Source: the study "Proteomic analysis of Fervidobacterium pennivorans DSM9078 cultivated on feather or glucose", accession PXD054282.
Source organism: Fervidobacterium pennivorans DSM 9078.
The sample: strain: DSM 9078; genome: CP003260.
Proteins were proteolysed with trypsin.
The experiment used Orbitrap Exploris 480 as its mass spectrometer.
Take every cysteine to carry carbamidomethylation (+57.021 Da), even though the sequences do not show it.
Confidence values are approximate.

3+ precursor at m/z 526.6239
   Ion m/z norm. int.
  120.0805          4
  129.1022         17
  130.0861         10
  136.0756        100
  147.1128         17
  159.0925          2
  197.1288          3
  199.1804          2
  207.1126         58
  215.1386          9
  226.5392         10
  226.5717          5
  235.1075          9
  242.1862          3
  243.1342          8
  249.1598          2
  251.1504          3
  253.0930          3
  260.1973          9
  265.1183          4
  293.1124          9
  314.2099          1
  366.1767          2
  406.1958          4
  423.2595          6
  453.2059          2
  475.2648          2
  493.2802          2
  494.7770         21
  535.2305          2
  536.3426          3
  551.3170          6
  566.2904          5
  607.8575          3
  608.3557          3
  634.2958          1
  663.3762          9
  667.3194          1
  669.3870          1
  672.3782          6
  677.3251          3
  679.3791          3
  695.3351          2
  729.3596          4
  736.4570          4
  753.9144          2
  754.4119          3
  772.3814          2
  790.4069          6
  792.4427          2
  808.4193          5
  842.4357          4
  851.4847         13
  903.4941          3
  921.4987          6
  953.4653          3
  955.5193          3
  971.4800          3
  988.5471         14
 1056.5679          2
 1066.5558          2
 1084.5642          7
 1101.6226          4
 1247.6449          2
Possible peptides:
1) AYELLHDSLLYLK	0.50
2) AYEILHDSLLYLK	0.50
Leucine and isoleucine cannot be told apart here.
Precursor neutral mass: 1576.850 Da
Fragment matches (first sequence):
136.08,Y immonium
207.11,a2
494.78,y8 2+
129.10,y1-H2O
147.11,y1
988.55,y8
851.48,y7
130.09,y1-NH3
260.20,y2
663.38,y11-H2O 2+
235.11,b2
215.14,int EL-CO
293.11,int YE
243.13,int EL
551.32,y9 2+
423.26,y3
672.38,y11 2+
736.46,y6
1101.62,y9
406.20,int YEL
265.12,int YE-CO
251.15,int LH
253.09,int HD
608.36,y10 2+ M+1
536.34,y4
242.19,y2-H2O
607.86,y10 2+
754.41,y12 2+ M+1
753.91,y12 2+
453.21,int LHDS
366.18,int LHD